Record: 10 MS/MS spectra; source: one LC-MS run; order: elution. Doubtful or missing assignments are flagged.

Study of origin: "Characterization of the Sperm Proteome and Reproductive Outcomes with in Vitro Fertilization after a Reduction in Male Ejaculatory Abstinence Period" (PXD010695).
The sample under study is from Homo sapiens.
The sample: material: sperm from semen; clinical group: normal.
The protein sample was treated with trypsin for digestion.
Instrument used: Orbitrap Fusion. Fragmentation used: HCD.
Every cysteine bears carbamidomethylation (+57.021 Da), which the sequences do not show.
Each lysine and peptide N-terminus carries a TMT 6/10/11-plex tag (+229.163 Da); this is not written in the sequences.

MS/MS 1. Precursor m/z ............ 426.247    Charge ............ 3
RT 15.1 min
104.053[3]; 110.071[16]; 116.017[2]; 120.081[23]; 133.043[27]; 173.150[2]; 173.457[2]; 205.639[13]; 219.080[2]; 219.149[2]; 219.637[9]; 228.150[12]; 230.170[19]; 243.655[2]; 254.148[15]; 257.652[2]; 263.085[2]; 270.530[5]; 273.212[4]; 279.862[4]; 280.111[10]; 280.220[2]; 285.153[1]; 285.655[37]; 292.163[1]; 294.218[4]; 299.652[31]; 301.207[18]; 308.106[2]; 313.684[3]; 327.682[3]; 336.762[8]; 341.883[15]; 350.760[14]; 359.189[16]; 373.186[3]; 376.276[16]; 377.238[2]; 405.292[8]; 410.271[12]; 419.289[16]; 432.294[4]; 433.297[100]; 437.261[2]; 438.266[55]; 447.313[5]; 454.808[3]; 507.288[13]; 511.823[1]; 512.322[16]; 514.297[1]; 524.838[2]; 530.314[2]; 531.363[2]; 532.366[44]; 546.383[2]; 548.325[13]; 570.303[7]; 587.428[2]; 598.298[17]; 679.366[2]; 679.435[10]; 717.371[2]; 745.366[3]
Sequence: AHCFVGK, probability 99%
Mods: only the fixed ones | Cleavages seen: 6 of 6 | Taxon: Homo sapiens
Peak labels:
immonium H 110.071
immonium F 120.081
immonium C(cam) 133.043
b2++ 219.637
whole tag 230.170
a1 273.212
CF-CO internal 280.111
b3++ 299.652
b1 301.207
CF internal 308.106
b4++ 373.186
y1 376.276
a2 410.271
y2 433.297
b2 438.266
y3 532.366
a3 570.303
b3 598.298
y4 679.435
a4 717.371
b4 745.366

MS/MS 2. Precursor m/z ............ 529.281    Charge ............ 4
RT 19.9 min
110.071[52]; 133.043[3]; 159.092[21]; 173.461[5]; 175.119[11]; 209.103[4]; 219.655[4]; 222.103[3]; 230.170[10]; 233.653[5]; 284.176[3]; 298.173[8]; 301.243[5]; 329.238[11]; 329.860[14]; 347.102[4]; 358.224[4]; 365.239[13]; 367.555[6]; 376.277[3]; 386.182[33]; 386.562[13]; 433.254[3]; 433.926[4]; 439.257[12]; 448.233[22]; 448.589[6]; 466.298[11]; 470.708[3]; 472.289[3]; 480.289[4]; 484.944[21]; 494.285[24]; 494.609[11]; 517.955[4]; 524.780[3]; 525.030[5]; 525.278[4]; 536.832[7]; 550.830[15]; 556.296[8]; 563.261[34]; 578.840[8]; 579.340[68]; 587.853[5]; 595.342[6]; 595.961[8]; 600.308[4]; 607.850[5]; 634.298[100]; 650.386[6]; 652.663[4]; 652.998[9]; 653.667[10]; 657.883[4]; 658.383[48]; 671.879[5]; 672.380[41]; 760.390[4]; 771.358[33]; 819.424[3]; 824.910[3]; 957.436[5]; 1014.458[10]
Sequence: ARVHEYLGWHADCIR as its M+2 isotope, probability 90%
Mods: only the fixed ones | Cleavages seen: 7 of 14
Peak labels:
immonium H 110.071
immonium C(cam) 133.043
immonium W 159.092
y1 175.119
whole tag 230.170
ADC internal 347.102
y6++ 386.182
y3 448.233
y7-NH3++ 470.708
y4 563.261
y5 634.298
y6 771.358
y7 957.436
y8 1014.458

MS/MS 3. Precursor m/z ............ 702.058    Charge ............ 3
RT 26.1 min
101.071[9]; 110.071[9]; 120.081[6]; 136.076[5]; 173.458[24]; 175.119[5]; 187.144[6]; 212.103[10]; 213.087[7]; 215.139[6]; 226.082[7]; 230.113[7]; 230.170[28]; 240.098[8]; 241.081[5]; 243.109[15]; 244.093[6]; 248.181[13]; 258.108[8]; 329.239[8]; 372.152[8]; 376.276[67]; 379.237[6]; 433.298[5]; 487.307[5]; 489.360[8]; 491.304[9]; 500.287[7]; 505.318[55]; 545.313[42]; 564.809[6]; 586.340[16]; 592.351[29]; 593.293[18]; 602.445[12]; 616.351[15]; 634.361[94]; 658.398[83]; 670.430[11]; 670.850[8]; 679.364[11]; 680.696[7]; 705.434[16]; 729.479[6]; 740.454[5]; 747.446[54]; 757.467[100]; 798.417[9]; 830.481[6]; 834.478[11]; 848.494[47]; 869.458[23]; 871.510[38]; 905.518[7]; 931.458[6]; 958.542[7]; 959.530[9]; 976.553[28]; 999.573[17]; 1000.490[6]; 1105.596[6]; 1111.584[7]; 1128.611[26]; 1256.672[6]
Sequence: VTDLVNQQ[+0.9840]QTLEEK, probability 99%
Mods: deamidation on Q8 | Cleavages seen: 12 of 13 | Taxon: Homo sapiens
Peak labels:
immonium Q 101.071
TL-CO internal 187.144
QT-H2O internal 212.103
TL internal 215.139
QT internal 230.113
whole tag 230.170
NQ internal 243.109
QQ[+0.9840] internal 258.108
b1 329.239
NQQ[+0.9840] internal 372.152
y1 376.276
y2-H2O 487.307
y2 505.318
b3 545.313
y3-H2O 616.351
y3 634.361
b4 658.398
y4 747.446
b5 757.467
y5-H2O 830.481
y5 848.494
b6 871.510
y6-H2O 958.542
y6-NH3 959.530
y6 976.553
b7 999.573
y7 1105.596
b8-NH3 1111.584
b8 1128.611
b9 1256.672

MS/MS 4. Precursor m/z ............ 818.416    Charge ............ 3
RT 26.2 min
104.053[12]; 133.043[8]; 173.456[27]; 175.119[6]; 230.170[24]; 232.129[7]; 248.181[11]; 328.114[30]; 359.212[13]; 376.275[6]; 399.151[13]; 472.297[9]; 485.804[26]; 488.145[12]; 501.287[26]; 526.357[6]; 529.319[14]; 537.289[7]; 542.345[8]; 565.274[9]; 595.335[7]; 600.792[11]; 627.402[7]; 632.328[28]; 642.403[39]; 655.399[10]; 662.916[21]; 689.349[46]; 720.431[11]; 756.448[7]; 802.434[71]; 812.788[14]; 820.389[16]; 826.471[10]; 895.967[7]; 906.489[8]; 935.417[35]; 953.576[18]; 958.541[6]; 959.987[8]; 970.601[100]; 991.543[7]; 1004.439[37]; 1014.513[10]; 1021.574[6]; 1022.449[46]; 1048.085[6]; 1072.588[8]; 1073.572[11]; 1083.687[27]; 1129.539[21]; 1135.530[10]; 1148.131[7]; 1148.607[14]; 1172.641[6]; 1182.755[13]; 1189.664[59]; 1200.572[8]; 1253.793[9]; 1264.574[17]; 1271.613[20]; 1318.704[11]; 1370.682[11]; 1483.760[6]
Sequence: DGVMGMN[+0.9840]SIEPAKETTTNV, probability 99%
Mods: deamidation on N7 | Cleavages seen: 11 of 18 | Taxon: Homo sapiens
Peak labels:
immonium M 104.053
whole tag 230.170
y2 232.129
b3 501.287
PAK internal 526.357
y9++ 595.335
b4 632.328
EPAK internal 655.399
b5 689.349
PAKET internal 756.448
b6 820.389
b7 935.417
b14++ 959.987
b8-H2O 1004.439
y7 1021.574
b8 1022.449
b9 1135.530
y9-NH3 1172.641
y9 1189.664
b10 1264.574
y10 1318.704

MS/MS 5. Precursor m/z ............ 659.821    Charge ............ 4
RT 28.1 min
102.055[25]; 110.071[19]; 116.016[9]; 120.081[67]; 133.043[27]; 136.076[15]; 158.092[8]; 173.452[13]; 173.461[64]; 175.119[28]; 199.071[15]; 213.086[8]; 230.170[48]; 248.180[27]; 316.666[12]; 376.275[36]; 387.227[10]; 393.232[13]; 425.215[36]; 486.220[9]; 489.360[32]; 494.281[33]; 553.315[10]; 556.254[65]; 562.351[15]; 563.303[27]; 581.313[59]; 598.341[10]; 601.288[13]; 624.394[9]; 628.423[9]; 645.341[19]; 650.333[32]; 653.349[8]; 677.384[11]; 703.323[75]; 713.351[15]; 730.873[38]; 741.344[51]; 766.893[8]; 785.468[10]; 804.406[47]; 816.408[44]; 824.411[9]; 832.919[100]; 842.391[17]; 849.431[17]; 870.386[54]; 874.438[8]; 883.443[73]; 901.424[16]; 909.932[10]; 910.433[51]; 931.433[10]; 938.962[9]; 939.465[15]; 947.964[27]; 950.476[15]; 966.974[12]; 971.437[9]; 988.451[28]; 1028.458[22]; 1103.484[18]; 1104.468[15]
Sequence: YTSCETGFKDGDLFMSYR as its M+1 isotope, probability 99%
Mods: only the fixed ones | Cleavages seen: 16 of 17 | Taxon: Homo sapiens
Peak labels:
immonium E 102.055
immonium F 120.081
immonium C(cam) 133.043
immonium Y 136.076
y1-NH3 158.092
y1 175.119
whole tag 230.170
b1 393.232
y3 425.215
y8-NH3++ 486.220
b2 494.281
a3 553.315
y4 556.254
GFK internal 562.351
b3-H2O 563.303
b3 581.313
KDGD internal 645.341
GFKD internal 677.384
y5 703.323
a4 713.351
y10++ 730.873
b4 741.344
b9++ 766.893
y11++ 804.406
y6 816.408
b10++ 824.411
y12++ 832.919
a5 842.391
b5 870.386
y13-H2O++ 874.438
y13++ 883.443
b12-H2O++ 901.424
b12++ 910.433
y7 931.433
y14-H2O++ 938.962
y14-H2O++ iso1 939.465
y14++ 947.964
b13++ 966.974
b6 971.437
y8 988.451
b7 1028.458
y9 1103.484

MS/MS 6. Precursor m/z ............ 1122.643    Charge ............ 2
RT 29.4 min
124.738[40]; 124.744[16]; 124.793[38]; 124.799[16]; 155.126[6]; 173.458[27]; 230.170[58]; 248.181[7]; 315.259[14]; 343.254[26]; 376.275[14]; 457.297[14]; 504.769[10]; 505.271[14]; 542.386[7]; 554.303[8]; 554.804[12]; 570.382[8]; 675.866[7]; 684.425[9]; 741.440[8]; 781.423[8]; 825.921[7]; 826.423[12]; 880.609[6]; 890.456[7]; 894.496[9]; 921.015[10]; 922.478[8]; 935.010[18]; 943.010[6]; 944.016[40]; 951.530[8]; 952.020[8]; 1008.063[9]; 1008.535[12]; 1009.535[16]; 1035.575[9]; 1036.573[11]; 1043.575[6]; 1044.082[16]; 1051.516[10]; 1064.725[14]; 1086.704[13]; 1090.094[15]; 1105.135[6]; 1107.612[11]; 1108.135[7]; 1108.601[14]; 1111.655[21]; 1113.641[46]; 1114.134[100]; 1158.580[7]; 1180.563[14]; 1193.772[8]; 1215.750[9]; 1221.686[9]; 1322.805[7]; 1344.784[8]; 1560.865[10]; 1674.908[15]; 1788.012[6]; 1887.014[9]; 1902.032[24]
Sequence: INLNSEEEALFKK, carrying a sodium ion in place of a proton (+21.982 Da) at an undetermined site, probability 90%
Taxon: Homo sapiens
Peak labels:
whole tag 230.170
a1 315.259
b1 343.254
y1 376.275
b2 457.297
a3 542.386
b3 570.382
b4 684.425
y3 880.609
y11++ 894.496
b6 922.478
b12++ 935.010
y12-NH3++ 943.010
y12++ 951.530
b7 1051.516
y5 1064.725
precursor-H2O++ 1113.641
precursor-NH3++ 1114.134
b8 1180.563
y6 1193.772
y7 1322.805
y9 1560.865
y10 1674.908
y11 1788.012
y12 1902.032

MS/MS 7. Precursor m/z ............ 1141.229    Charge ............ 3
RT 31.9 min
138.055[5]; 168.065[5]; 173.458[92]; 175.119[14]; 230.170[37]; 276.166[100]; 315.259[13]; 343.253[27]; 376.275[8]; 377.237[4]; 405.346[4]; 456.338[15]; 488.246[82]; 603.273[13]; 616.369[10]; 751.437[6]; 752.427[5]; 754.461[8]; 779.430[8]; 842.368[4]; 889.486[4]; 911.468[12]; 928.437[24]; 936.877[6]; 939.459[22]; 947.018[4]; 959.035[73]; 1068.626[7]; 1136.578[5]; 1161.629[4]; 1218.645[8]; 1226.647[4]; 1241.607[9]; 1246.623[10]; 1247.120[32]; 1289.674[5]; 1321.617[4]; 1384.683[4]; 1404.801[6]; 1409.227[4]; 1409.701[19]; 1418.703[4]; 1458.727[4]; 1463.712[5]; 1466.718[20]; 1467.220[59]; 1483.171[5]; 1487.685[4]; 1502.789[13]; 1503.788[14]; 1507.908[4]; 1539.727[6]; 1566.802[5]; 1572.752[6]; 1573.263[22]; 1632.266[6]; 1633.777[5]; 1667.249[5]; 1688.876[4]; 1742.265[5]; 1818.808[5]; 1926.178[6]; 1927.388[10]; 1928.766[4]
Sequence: LLCYCPGGQAGGAQQGFLLRDPLDDPDTR as its M+2 isotope, probability 35%; or LLCYCPGGQAGGAQQ[+0.9840]GFLLRDPLDDPDTR as its M+1 isotope, probability 25%; or LLCYCPGGQAGGAQ[+0.9840]QGFLLRDPLDDPDTR as its M+1 isotope, probability 20%; or LLCYCPGGQ[+0.9840]AGGAQQGFLLRDPLDDPDTR as its M+1 isotope, probability 10%
The 1 Da shift has two readings: isotope or deamidation.
Taxon: Homo sapiens
Peak labels (best match):
y1 175.119
whole tag 230.170
y2 276.166
a1 315.259
b1 343.253
b2 456.338
y4 488.246
y5 603.273
b3 616.369
a4 751.437
b4 779.430
a5 911.468
y8 928.437
b5 939.459
b21++ 1246.623
b21++ iso1 1247.120
b25++ 1466.718
b25++ iso1 1467.220
b27++ 1572.752
b27++ iso1 1573.263

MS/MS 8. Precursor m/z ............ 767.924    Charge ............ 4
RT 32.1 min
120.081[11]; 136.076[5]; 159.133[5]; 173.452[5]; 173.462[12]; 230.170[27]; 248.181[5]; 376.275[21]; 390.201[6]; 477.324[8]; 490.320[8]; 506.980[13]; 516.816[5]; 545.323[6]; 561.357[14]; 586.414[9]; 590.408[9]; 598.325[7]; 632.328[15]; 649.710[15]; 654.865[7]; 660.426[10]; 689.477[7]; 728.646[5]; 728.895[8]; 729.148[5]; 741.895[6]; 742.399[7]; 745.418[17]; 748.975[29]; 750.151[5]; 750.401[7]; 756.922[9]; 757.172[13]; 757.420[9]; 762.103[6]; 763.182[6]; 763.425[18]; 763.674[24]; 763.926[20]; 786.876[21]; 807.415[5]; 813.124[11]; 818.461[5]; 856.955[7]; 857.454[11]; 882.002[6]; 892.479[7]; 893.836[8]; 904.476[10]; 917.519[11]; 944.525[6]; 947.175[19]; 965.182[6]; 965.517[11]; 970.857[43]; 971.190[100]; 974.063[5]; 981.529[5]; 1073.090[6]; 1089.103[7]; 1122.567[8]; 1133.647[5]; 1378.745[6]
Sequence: CLELFTELAEDKENYKK and a sodium ion in place of a proton (+21.982 Da), position not fixed by the fragments, probability 90%
Taxon: Homo sapiens
Peak labels:
immonium F 120.081
immonium Y 136.076
whole tag 230.170
y1 376.275
b1 390.201
b3 632.328
y10+++ 649.710
b4 745.418
y6++ 748.975
precursor-H2O++++ 763.425
precursor-NH3++++ 763.674
precursor-NH3++++ iso1 763.926
y14+++ 813.124
y8++ 882.002
b5 892.479
y16+++ 893.836
y9++ 917.519
b12++ 965.517
y10++ 974.063
y12++ 1089.103
b7 1122.567

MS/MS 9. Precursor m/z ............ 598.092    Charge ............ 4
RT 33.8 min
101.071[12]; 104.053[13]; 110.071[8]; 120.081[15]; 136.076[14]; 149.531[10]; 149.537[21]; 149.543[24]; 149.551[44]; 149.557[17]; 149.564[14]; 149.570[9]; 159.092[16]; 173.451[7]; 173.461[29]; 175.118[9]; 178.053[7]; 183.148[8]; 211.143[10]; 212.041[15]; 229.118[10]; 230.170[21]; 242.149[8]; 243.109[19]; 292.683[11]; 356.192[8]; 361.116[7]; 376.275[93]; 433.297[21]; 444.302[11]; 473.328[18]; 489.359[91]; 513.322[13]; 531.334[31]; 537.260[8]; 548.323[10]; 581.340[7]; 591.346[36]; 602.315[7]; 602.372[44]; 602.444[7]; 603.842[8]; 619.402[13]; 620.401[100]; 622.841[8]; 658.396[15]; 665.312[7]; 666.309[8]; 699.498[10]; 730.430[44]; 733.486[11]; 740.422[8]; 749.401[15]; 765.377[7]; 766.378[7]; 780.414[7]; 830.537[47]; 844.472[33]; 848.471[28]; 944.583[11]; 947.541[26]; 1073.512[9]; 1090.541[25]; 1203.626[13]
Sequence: TISAQNMDILQNPLMIK as its M+1 isotope, probability 99%
Mods: only the fixed ones | Cleavages seen: 13 of 16 | Taxon: Homo sapiens
Peak labels:
immonium Q 101.071
immonium M 104.053
PL-CO internal 183.148
PL internal 211.143
DI internal 229.118
whole tag 230.170
LQ internal 242.149
QN internal 243.109
LQN internal 356.192
NMD internal 361.116
y1 376.275
b2 444.302
y2 489.359
b3-H2O 513.322
b3 531.334
b4 602.372
y3 620.401
b5 730.430
y4 733.486
y5 830.537
b6 844.472
y6 944.583
b8-NH3 1073.512
b8 1090.541
b9 1203.626

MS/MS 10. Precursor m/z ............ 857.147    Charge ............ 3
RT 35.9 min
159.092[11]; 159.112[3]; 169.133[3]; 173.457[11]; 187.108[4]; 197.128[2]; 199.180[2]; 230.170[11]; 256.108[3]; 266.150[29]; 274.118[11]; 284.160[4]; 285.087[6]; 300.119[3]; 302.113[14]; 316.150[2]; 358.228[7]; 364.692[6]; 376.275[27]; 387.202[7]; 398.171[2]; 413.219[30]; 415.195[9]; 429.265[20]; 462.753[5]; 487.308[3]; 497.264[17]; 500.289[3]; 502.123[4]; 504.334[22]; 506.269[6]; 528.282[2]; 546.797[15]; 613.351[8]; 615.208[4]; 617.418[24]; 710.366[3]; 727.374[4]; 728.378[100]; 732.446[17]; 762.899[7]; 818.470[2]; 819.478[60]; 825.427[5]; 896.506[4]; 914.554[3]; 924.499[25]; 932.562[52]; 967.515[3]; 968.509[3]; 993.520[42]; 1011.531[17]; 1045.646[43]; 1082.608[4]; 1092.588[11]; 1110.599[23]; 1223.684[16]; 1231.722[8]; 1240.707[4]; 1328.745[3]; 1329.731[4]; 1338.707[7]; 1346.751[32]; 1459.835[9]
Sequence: QAPSDPVSVLN[+0.9840]WLLSDLQK, probability 99%
Mods: deamidation on N11 | Cleavages seen: 17 of 18 | Taxon: Homo sapiens
Peak labels:
immonium W 159.092
VS-CO internal 159.112
PV-CO internal 169.133
VS internal 187.108
PV internal 197.128
whole tag 230.170
PVS-H2O internal 266.150
N[+0.9840]W-CO internal 274.118
PVS internal 284.160
PSD internal 300.119
N[+0.9840]W internal 302.113
LSD internal 316.150
b1 358.228
y1 376.275
LN[+0.9840]W internal 415.195
b2 429.265
y2-NH3 487.308
WLLS internal 500.289
y2 504.334
LN[+0.9840]WL internal 528.282
b4 613.351
y3 617.418
b5-H2O 710.366
b5 728.378
y4 732.446
y5 819.478
b6 825.427
a7 896.506
y6-H2O 914.554
b7 924.499
y6 932.562
b8-H2O 993.520
b8 1011.531
y7 1045.646
a9 1082.608
b9-H2O 1092.588
b9 1110.599
b10 1223.684
y8 1231.722
y9-H2O 1328.745
y9-NH3 1329.731
b11 1338.707
y9 1346.751
y10 1459.835